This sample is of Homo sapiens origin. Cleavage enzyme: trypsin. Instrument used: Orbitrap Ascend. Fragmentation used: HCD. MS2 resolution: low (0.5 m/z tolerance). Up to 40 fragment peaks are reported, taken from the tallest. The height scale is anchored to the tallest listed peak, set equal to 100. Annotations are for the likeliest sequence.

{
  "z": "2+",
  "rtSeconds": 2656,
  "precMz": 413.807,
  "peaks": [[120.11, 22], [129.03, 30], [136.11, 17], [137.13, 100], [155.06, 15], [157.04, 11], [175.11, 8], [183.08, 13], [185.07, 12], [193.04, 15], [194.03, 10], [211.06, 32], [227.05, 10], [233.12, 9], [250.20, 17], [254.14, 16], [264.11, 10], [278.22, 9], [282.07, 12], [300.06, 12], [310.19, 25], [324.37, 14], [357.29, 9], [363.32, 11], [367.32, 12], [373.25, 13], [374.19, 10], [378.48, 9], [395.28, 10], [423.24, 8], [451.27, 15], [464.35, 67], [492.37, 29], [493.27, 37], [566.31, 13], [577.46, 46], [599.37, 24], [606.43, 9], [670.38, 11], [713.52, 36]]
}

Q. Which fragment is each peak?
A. 155.06 = y1 | 254.14 = y2 | 367.32 = y3 | 464.35 = y4 | 577.46 = y5 | 713.52 = y6 | 357.29 = y6(2+) | 250.20 = b2 | 363.32 = b3 | 137.13 = y1-18

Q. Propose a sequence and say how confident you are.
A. LK(+8.01)IPLVK(+8.01)
Confidence: 99%
Other contenders: nothing close

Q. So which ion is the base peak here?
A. m/z 137.13: y1-18, the last residue (K), charge 1+ after loss of water.

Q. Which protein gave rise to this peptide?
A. Proliferation marker protein Ki-67 (MKI67, P46013), residues 2482 to 2488.

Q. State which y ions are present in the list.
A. y1, y2, y3, y4, y5 and y6.

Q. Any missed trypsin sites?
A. None.